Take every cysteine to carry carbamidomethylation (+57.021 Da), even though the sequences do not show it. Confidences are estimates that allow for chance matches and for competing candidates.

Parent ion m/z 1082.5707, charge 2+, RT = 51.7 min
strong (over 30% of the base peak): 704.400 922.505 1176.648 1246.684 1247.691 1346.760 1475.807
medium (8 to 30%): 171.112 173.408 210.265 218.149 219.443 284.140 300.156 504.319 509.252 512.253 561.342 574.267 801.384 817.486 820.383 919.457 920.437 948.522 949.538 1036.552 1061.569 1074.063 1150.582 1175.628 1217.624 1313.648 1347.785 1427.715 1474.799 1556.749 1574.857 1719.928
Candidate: VAEFGSVEVANLMIPELFAK
Probability: 90%
Bonds covered: 8 of 19
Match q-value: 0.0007
Organism: Ferrimicrobium acidiphilum
Observed mass: 2163.127 Da
Peak annotations: 218.149 y2, 704.400 y6, 817.486 y7, 948.522 y8, 1246.684 y11, 1474.799 y13, 171.112 b2, 300.156 b3, 801.384 b8-H2O, 1074.063 prec-NH3++

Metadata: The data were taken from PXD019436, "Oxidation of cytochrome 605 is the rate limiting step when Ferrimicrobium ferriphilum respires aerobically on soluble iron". The origin of the sample is Ferrimicrobium acidiphilum DSM 19497. Sample details: strain: DSM 19497; material: cells. Digestion enzyme: trypsin. Setup: Orbitrap Fusion, HCD.